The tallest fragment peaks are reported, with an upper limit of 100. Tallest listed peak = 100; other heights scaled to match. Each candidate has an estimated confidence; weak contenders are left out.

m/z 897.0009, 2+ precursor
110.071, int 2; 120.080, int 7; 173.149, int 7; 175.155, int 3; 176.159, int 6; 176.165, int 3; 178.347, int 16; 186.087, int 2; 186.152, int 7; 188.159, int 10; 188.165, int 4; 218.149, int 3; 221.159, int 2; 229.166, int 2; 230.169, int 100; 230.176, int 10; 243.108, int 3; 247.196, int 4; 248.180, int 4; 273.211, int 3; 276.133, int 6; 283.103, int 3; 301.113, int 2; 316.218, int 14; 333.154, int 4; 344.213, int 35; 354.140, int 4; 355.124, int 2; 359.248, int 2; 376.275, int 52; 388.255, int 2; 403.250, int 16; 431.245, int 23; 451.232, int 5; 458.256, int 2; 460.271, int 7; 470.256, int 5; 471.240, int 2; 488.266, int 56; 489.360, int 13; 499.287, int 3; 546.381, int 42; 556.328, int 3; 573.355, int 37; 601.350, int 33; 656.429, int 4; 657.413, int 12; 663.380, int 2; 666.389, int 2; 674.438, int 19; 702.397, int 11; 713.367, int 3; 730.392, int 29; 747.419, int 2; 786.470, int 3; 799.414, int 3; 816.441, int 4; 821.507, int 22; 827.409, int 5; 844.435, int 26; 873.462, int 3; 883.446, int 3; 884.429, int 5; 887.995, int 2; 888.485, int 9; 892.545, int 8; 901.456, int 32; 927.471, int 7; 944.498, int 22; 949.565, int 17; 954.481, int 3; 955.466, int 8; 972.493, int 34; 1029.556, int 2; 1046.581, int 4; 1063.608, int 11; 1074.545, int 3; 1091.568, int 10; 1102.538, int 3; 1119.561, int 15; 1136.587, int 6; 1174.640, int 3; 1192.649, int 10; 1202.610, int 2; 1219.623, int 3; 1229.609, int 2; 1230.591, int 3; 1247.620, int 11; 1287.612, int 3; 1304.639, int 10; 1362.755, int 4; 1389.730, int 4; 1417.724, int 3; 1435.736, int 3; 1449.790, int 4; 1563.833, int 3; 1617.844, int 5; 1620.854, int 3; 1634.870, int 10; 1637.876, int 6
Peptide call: [+229.1629]-NSGIENGAFQGLK[+229.1629]
Conf.: 99%
Calculated mass: 1791.9885 Da; Explained intensity: 83%; Bonds covered: 12 of 12; Protein match: Decorin (Dcn, P28654); Measured neutral mass: 1791.987 Da; Order taken from the database: none
Peak assignments: whole tag 230.169 | b3 488.266 | y1 376.275 | y3 546.381 | a4 573.355 | b1 344.213 | b8 972.493 | b4 601.350 | b7 901.456 | b5 730.392 | b6 844.435 | b2 431.245 | y5 821.507 | a8 944.498 | y4 674.438 | y7 949.565 | a2 403.250 | b9 1119.561 | a1 316.218 | y2 489.360 | y4-NH3 657.413 | b10 1247.620 | y8 1063.608 | a5 702.397 | b11 1304.639 | a9 1091.568 | y9 1192.649 | p-NH3(2+) 888.485 | y6 892.545 | b8-NH3 955.466 | immonium F 120.080 | a3 460.271 | internal FQ 276.133 | b7-NH3 884.429 | b6-NH3 827.409 | b3-H2O 470.256 | y12 1449.790 | a6 816.441 | y4-H2O 656.429 | y11 1362.755 | a12 1389.730 | y8-NH3 1046.581 | internal FQG 333.154 | a7 873.462 | b5-NH3 713.367 | b11-NH3 1287.612 | internal NGA 243.108 | b12 1417.724 | internal ENG-H2O 283.103 | y9-H2O 1174.640 | b10-NH3 1230.591 | b9-NH3 1102.538 | a10 1219.623 | b7-H2O 883.446 | b8-H2O 954.481 | p-H2O(2+) 887.995 | internal ENG 301.113 | b3-NH3 471.240 | internal QG 186.087 | b10-H2O 1229.609 | y1-NH3 359.248

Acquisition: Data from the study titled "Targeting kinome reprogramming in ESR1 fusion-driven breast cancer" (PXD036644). Organisms in this study: Homo sapiens and Mus musculus. Digestion protease: trypsin. Mass spectrometer: LTQ Orbitrap. Fragmentation method: HCD.